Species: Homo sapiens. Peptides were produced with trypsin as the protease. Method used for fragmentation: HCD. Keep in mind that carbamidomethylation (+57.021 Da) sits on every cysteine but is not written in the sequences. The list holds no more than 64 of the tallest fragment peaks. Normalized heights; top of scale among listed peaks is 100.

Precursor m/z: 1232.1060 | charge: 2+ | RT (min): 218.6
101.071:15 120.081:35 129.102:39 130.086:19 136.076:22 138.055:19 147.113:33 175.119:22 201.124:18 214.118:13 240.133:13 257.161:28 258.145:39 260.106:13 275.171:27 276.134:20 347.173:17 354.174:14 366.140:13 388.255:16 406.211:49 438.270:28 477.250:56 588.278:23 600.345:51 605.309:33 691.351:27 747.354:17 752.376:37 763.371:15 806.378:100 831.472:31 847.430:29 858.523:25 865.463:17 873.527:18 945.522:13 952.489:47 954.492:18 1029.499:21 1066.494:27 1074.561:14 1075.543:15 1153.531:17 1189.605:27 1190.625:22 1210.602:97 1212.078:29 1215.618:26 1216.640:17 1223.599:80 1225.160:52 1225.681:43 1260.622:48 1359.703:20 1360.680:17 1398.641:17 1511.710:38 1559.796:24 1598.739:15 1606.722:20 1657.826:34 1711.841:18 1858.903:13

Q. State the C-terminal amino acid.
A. Lysine, written K.

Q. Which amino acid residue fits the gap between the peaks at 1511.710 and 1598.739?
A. Between the peaks lies a gap of 87.029, matching serine (S), for which the residue mass is 87.032.

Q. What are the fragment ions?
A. 147.113 is y_1, 275.171 is y_2, 406.211 is y_3, 477.250 is y_4, 605.309 is y_5, 752.376 is y_6, 865.463 is y_7, 952.489 is y_8, 1657.826 is y_15, 214.118 is b_2, 691.351 is b_6, 806.378 is b_7, 1066.494 is b_9, 1153.531 is b_10, 1511.710 is b_14, 1598.739 is b_15, 1711.841 is b_16, 1858.903 is b_17, 1029.499 is b_19²⁺, 129.102 is y_1-H2O, 130.086 is y_1-NH3, 257.161 is y_2-H2O, 258.145 is y_2-NH3, 588.278 is y_5-NH3, 354.174 is b_4-H2O, 747.354 is b_14-H2O²⁺, 1223.599 is precursor-NH3²⁺, 201.124 is internal VT, 260.106 is internal MQ, 276.134 is internal FQ, 347.173 is internal FQA, 101.071 is immonium Q, 120.081 is immonium F, 136.076 is immonium Y

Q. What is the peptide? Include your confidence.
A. (carb)-AVTGYRDPYSGSTISLFQAMQK (99%)

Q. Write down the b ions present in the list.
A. b2, b6, b7, b9, b10, b14, b15, b16, b17 and b19.